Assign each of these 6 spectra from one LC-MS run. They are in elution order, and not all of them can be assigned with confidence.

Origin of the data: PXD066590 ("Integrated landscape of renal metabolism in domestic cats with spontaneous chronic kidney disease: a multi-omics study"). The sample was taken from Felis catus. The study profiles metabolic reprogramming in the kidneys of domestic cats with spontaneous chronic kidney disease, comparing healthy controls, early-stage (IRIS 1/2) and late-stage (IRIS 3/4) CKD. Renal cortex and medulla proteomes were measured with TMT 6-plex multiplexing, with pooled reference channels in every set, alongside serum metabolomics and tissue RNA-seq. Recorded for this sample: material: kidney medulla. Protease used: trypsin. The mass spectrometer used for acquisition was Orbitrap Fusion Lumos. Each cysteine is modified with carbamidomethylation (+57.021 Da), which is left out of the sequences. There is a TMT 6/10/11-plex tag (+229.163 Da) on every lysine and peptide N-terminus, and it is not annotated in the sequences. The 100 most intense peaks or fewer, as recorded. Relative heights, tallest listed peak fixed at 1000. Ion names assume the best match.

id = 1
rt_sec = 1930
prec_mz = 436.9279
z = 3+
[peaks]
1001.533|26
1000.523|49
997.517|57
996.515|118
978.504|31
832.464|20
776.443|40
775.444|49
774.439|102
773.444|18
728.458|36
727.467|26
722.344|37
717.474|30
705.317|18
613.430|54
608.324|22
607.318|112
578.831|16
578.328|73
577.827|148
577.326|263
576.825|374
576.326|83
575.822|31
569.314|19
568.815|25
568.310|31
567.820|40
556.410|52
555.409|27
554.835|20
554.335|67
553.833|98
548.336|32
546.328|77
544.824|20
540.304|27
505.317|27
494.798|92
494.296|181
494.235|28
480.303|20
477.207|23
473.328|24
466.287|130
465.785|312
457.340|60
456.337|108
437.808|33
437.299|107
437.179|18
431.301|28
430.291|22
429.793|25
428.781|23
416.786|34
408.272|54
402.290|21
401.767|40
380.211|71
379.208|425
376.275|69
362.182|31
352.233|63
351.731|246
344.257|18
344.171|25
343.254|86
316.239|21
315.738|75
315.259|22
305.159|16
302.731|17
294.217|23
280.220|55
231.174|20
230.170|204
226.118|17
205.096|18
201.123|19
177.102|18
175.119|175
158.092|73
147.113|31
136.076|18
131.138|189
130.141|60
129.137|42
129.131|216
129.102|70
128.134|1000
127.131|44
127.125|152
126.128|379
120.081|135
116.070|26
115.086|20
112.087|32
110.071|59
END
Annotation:
- reporter ion, 128.134
- y3, 379.208
- reporter ion, 126.128
- b4 2+, 465.785
- b2 2+, 351.731
- reporter ion, 129.131
- cleaved tag, 230.170
- reporter ion, 131.138
- b5 2+, 494.296
- y1, 175.119
- reporter ion, 127.125
- Imm-F, 120.081
- b4 2+ M+1, 466.287
- y5, 607.318
- b5 2+ M+1, 494.798
- y1-NH3, 158.092
- y3 M+1, 380.211
- b2 2+ M+1, 352.233
- reporter ion, 130.141
- b3 2+, 408.272
- reporter ion, 127.131
- reporter ion, 129.137
- y6, 722.344
- Imm-R-NH3, 112.087
- y3-NH3, 362.182
- y4, 494.235
- b1 2+, 294.217
- y4-NH3, 477.207
- y5 M+1, 608.324
- cleaved tag M+1, 231.174
- internal-GF-CO, 177.102
- internal-GF, 205.096
- y6-NH3, 705.317
- y2-NH3, 305.159
Proposed sequence: KDLDGFR
How sure: 0.99
Elemental formula: C53[13C]8H99N13[15N]2O16; Calculated mass: 1307.7603 Da; Error: +1.2 ppm; Protein match: UTP--glucose-1-phosphate uridylyltransferase (UGP2, A0ABI7VS35); Protein positions: 53-59; Precursor neutral mass: 1307.762 Da; Order not fixed by the main ion series: none

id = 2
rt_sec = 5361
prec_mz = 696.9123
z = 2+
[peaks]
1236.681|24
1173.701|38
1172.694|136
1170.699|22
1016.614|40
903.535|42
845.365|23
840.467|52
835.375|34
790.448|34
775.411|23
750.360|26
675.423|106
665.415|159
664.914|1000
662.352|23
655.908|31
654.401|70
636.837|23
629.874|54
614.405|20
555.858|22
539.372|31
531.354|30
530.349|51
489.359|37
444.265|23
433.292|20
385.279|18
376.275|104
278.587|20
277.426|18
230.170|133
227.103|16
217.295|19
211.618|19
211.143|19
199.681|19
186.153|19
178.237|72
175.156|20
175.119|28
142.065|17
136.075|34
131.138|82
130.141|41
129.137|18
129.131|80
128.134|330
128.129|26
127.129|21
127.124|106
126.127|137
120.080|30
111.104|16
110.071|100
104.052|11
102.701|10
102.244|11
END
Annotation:
- prec-CH4SO 2+, 664.914
- reporter ion, 128.134
- prec-CH4SO 2+ M+1, 665.415
- reporter ion, 126.127
- cleaved tag, 230.170
- reporter ion, 127.124
- y4, 675.423
- y1, 376.275
- reporter ion, 131.138
- reporter ion, 129.131
- b4-CH4SO, 654.401
- b6-CH4SO, 840.467
- y6, 903.535
- reporter ion, 130.141
- y7, 1016.614
- y2, 489.359
- y5, 790.448
- b3-CH4SO, 539.372
- reporter ion, 128.129
- reporter ion, 127.129
- reporter ion, 129.137
- Imm-M, 104.052
Proposed sequence: M(ox)LLDGEIK
How sure: 0.90
Elemental formula: C56[13C]8H111N11[15N]2O18S; Calculated mass: 1391.8100 Da; Error: +0.0 ppm; Protein match: Saccharopine dehydrogenase (NAD(+), L-glutamate-forming) (AASS, A0ABI7W0N0); Protein positions: 957-964; Precursor neutral mass: 1391.810 Da; Order not fixed by the main ion series: G5-E6

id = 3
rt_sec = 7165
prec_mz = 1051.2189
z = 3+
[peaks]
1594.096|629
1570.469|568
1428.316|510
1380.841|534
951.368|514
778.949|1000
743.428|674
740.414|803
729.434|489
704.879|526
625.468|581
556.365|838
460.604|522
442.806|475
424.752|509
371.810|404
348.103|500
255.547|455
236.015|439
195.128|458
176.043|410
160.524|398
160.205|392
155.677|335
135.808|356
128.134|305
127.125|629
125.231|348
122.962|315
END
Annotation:
- b10 2+, 778.949
- b6 2+, 556.365
- b9 2+, 743.428
- reporter ion, 127.125
- b4 2+, 442.806
- reporter ion, 128.134
Proposed sequence: KIPSLNVDCAVLDCEDGVAM(ox)NK
How sure: 0.60
Alternatives: something else 0.40
Precursor neutral mass: 3150.635 Da

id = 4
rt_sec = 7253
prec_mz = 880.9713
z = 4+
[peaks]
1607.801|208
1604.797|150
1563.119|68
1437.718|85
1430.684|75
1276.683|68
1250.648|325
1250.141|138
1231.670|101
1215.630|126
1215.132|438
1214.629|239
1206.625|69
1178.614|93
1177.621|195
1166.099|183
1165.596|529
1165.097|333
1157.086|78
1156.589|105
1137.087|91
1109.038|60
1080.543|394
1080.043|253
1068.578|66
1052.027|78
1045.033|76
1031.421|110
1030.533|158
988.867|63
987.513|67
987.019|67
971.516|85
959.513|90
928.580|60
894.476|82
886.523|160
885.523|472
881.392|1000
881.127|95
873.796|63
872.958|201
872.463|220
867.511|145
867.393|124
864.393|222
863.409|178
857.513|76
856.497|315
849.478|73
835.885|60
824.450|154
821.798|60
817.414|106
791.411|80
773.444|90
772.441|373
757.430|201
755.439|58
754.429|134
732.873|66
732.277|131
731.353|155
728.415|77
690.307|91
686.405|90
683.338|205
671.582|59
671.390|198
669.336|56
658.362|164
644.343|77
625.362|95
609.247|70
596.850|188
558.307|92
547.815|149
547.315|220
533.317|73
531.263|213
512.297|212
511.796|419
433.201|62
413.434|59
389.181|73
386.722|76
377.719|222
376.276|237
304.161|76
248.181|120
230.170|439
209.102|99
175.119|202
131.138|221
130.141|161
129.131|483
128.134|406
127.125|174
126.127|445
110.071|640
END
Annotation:
- Imm-H, 110.071
- y19 2+ M+1, 1165.596
- reporter ion, 129.131
- b6, 885.523
- reporter ion, 126.127
- cleaved tag, 230.170
- y20 2+ M+1, 1215.132
- b7 2+, 511.796
- reporter ion, 128.134
- y17 2+ M+1, 1080.543
- b5, 772.441
- y19 2+, 1165.097
- y21 2+ M+1, 1250.648
- y17 2+, 1080.043
- y20 2+, 1214.629
- reporter ion, 131.138
- b8 2+, 547.315
- b7 2+ M+1, 512.297
- y1, 175.119
- b4, 671.390
- b9 2+, 596.850
- y19 2+ M+2, 1166.099
- reporter ion, 127.125
- reporter ion, 130.141
- b6 M+1, 886.523
- b8 2+ M+1, 547.815
- b6-H2O, 867.511
- y21 2+, 1250.141
- b5-H2O, 754.429
- y20 2+ M+2, 1215.630
- y19-NH3 2+, 1156.589
- b19 2+, 1231.670
- b10 2+, 625.362
- b3, 558.307
- y6, 690.307
- b5 M+1, 773.444
- y13 2+, 894.476
- y19-NH3 2+ M+1, 1157.086
- y2, 304.161
- y12, 1430.684
- y15 2+, 987.019
- y15 2+ M+1, 987.513
- y3, 433.201
- b5-H2O M+1, 755.439
Proposed sequence: AEQITIHAVGIGEANKEELQQIAGEEER
How sure: 0.99
Elemental formula: C145[13C]8H252N40[15N]2O52; Calculated mass: 3519.8575 Da; Error: -0.4 ppm; Protein match: VWFA domain-containing protein (COL6A6, A0ABI7ZNB0); Protein positions: 564-591; Precursor neutral mass: 3519.856 Da; Order not fixed by the main ion series: A1-Q3, G12-E13, A14-N15, E17-L19, Q20-I22, A23-E25

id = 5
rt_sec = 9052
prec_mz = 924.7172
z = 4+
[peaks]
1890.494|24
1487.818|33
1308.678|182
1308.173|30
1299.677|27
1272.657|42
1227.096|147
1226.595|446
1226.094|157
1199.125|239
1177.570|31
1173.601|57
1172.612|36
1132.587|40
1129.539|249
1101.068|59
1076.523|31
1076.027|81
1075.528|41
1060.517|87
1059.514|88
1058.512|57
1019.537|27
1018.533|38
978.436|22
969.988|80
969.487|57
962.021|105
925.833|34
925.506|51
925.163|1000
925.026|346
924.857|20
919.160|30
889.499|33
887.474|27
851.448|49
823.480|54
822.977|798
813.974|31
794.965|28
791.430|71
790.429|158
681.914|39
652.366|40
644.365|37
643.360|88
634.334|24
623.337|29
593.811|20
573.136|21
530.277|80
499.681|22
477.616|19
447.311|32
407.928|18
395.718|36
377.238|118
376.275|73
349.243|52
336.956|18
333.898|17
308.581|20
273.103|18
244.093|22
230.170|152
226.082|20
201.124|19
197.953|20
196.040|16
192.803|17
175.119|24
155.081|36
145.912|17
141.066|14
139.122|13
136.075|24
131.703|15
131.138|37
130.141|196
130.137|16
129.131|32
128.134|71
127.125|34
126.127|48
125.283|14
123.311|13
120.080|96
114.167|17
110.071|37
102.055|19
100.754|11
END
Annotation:
- y23 2+ M+1, 1226.595
- reporter ion, 130.141
- b6, 790.429
- y23 2+, 1226.094
- cleaved tag, 230.170
- y23 2+ M+2, 1227.096
- Imm-F, 120.080
- b5, 643.360
- y20 2+ M+1, 1076.027
- b4, 530.277
- y18 2+ M+1, 969.988
- reporter ion, 128.134
- b6 M+1, 791.430
- y18 2+, 969.487
- reporter ion, 126.127
- y20 2+, 1075.528
- b9, 1132.587
- b8, 1018.533
- b5 M+1, 644.365
- reporter ion, 131.138
- reporter ion, 127.125
- b7, 889.499
- reporter ion, 129.131
- y20 2+ M+2, 1076.523
- y22 2+, 1177.570
- b8 M+1, 1019.537
- y6, 634.334
- Imm-Y, 136.075
- y1, 175.119
- Imm-E, 102.055
- reporter ion, 130.137
Proposed sequence: GGADLFVENLPGFPDNIRPSSSGGYWVGMGTIR
How sure: 0.90
Elemental formula: C163[13C]4H252N43[15N]O49S; Calculated mass: 3694.8405 Da; Error: -0.2 ppm; Protein match: Adipocyte plasma membrane-associated protein (APMAP, A0ABI7VY13); Protein positions: 363-395; Precursor neutral mass: 3694.840 Da; Order not fixed by the main ion series: G1-D4, G12-F13, P14-D15, N16-V27, G28-I32

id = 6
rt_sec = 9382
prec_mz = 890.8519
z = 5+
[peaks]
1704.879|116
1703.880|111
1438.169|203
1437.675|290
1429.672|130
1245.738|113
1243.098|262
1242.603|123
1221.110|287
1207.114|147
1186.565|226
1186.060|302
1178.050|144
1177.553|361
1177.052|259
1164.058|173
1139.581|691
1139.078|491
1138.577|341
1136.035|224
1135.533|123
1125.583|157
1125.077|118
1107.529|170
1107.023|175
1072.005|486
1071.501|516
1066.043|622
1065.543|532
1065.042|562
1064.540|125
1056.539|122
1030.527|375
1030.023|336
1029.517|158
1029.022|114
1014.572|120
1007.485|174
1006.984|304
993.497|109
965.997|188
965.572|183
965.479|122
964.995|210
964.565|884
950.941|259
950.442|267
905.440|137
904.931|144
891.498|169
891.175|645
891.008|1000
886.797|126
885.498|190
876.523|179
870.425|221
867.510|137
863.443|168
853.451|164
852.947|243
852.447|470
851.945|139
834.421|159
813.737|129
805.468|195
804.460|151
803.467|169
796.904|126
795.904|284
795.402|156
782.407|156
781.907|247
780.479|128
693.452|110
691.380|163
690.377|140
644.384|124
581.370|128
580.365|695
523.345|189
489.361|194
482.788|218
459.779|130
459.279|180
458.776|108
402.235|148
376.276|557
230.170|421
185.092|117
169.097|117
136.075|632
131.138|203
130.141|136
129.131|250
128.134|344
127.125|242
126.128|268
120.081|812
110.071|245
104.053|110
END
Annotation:
- y7, 964.565
- Imm-F, 120.081
- y3, 580.365
- Imm-Y, 136.075
- y1, 376.276
- b15 2+, 1071.501
- b15 2+ M+1, 1072.005
- cleaved tag, 230.170
- b18-H2O 2+ M+1, 1177.553
- reporter ion, 128.134
- b14 2+, 1006.984
- b18 2+, 1186.060
- b22 2+, 1437.675
- reporter ion, 126.128
- b13 2+, 950.442
- b19 2+ M+1, 1243.098
- b13 2+ M+1, 950.941
- b18-H2O 2+, 1177.052
- reporter ion, 129.131
- reporter ion, 127.125
- b18 2+ M+1, 1186.565
- b17 2+ M+1, 1136.035
- b12 2+, 870.425
- y7 2+, 482.788
- reporter ion, 131.138
- b22 2+ M+1, 1438.169
- y2, 523.345
- y7 M+1, 965.572
- b16 2+, 1107.023
- b14 2+ M+1, 1007.485
- b16 2+ M+1, 1107.529
- b5, 863.443
- b18-H2O 2+ M+2, 1178.050
- y6, 867.510
- reporter ion, 130.141
- y3 M+1, 581.370
- y5, 780.479
- b17 2+, 1135.533
- b19 2+, 1242.603
- internal-PA, 169.097
- internal-PS, 185.092
- y10, 1245.738
- y29-H2O 2+, 1703.880
- y4, 693.452
Proposed sequence: YLNQDYEALRDECLEAGTLFQDPSFPAIPSSLGFK
How sure: 0.99
Elemental formula: C196[13C]8H307N45[15N]2O62S; Calculated mass: 4449.2244 Da; Error: -0.3 ppm; Protein match: Calpain-2 catalytic subunit (CAPN2, A0ABI7WJN4); Protein positions: 27-61; Precursor neutral mass: 4449.223 Da; Order not fixed by the main ion series: Y1-D5, Y6-E12, F20-D22, P23-F25, P26-I28